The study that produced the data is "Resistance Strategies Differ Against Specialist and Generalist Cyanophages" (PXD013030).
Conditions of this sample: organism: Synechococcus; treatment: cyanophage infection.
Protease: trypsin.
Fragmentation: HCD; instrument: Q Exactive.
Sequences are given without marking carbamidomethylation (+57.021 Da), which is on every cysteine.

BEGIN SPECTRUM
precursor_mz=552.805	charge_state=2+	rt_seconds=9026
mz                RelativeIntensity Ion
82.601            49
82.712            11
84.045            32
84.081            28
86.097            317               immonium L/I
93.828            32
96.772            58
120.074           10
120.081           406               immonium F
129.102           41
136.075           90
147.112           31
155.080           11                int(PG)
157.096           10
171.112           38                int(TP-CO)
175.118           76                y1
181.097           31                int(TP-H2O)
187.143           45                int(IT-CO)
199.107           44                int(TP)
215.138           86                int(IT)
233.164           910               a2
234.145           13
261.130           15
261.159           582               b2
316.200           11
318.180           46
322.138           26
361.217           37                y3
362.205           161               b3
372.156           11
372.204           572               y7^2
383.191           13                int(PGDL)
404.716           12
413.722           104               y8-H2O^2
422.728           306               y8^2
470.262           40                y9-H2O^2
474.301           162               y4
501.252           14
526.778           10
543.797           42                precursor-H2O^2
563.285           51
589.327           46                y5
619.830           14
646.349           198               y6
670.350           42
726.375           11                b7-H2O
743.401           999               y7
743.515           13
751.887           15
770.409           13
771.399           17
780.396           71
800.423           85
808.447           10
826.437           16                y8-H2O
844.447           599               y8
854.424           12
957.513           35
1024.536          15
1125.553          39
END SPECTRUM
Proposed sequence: FITPGDLSVR - 0.99
PTMs: none | Elemental formula: C50H81N13O15 | Bonds covered: 7 of 9 | Stretches of unproven order: F1-I2, S8-V9